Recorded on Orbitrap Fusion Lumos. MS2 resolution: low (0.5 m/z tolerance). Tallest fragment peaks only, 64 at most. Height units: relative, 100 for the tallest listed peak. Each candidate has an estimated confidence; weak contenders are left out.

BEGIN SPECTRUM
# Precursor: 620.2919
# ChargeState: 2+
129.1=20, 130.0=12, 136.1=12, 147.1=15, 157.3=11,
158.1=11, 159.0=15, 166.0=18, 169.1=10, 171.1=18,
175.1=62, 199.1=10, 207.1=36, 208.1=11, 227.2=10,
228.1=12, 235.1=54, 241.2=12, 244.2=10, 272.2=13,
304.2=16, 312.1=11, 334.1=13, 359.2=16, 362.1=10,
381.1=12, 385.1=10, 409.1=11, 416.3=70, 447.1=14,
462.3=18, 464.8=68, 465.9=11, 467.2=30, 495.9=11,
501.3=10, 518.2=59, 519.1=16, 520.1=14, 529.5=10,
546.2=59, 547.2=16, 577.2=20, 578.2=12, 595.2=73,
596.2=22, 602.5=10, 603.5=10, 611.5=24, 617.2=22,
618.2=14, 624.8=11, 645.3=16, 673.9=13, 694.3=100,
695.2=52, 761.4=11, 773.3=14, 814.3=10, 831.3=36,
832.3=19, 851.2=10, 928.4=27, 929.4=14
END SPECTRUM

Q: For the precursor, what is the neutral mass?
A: Neutral mass = 2 × (m/z − 1.00728) = 1238.569 Da.

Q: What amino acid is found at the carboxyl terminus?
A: It is arginine (R).

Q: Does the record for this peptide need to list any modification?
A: Reportable modification: yes; cyclisation to pyroglutamate on the N-terminus.

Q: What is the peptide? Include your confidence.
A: (pyro)-QEAPHVQYER
Probability: 99%

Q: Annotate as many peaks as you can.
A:
694.3 y5
595.2 y4
416.3 y6++
464.8 y7++
175.1 y1
546.2 b5
695.2 y5 M+1
831.3 y6
467.2 y3
928.4 y7
611.5 p-H2O++
596.2 y4 M+1
577.2 y4-H2O
832.3 y6 M+1
547.2 b5 M+1
304.2 y2
645.3 b6
773.3 b7
929.4 y7 M+1
241.2 b2
381.1 a4
136.1 immonium Y
312.1 b3
409.1 b4
814.3 y6-NH3

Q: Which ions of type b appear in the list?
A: b2, b3, b4, b5, b6 and b7.